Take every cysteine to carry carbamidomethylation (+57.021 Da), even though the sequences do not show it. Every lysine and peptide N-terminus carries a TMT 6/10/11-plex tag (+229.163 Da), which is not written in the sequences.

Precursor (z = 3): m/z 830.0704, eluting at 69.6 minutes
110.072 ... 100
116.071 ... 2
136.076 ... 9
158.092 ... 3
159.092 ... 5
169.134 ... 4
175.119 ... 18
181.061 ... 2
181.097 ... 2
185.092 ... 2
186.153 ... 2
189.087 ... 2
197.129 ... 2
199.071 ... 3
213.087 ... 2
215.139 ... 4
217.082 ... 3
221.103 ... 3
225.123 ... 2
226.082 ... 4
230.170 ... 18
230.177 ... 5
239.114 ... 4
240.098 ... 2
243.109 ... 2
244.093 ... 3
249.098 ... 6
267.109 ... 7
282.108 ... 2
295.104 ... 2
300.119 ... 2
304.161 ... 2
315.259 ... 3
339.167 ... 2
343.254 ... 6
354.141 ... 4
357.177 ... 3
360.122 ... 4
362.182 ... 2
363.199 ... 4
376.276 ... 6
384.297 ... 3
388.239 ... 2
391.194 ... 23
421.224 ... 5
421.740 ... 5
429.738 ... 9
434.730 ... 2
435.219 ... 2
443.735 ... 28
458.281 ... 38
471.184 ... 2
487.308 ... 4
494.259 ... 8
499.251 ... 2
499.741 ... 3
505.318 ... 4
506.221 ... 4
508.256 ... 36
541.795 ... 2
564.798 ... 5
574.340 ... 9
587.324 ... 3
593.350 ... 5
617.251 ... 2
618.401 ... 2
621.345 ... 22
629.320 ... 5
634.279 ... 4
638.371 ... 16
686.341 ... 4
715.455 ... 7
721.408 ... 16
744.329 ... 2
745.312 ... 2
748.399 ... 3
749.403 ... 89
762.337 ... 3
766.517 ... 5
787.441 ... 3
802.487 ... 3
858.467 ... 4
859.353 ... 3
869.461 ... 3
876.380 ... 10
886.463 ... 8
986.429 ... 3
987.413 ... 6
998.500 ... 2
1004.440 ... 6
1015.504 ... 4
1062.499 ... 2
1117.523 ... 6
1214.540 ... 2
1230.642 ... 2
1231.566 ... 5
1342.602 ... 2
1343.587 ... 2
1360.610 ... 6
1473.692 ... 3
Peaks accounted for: 175.119 y1, 304.161 y2, 391.194 y3, 506.221 y4, 634.279 y5, 762.337 y6, 876.380 y7, 1004.440 y8, 1117.523 y9, 1231.566 y10, 1360.610 y11, 1473.692 y12, 343.254 b1, 458.281 b2, 621.345 b3, 749.403 b4, 886.463 b5, 443.735 b5++, 1015.504 b6, 508.256 b6++, 564.798 b7++, 629.320 b8++, 686.341 b9++, 158.092 y1-NH3, 617.251 y5-NH3, 744.329 y6-H2O, 745.312 y6-NH3, 859.353 y7-NH3, 986.429 y8-H2O, 987.413 y8-NH3, 1214.540 y10-NH3, 1342.602 y11-H2O, 1343.587 y11-NH3, 434.730 b5-H2O++, 435.219 b5-NH3++, 499.251 b6-H2O++, 499.741 b6-NH3++, 315.259 a1, 593.350 a3, 721.408 a4, 858.467 a5, 189.087 internal-SE-CO, 199.071 internal-SE-H2O, 217.082 internal-SE, 226.082 internal-EN-H2O, 239.114 internal-HE-CO, 243.109 internal-QN, 244.093 internal-EN, 249.098 internal-HE-H2O, 267.109 internal-HE, 339.167 internal-IEN-H2O, 357.177 internal-IEN, 110.072 immonium H, 136.076 immonium Y, 230.170 tag ion
Putative peptide: LDYQHEIENLQNQQDSER
Estimated confidence: confident
Other possibilities: none close
Theoretical neutral mass: 2487.1829 Da
Precursor error: +2.6 ppm
Matched intensity: 78%
Cleavages seen: 17 of 17
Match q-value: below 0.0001
Protein match: CAP-Gly domain-containing linker protein 1 (CLIP1, P30622)
Protein positions: 668-685
Organism: Homo sapiens
Neutral mass: 2487.189 Da

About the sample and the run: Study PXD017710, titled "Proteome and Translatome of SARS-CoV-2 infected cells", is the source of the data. The sample material stems from Homo sapiens. Conditions of this sample: run type: fraction series; material: cells; fraction: 2. Digestion of the proteins employed trypsin. Peptides were fragmented with HCD and the spectra were recorded on Q Exactive HF.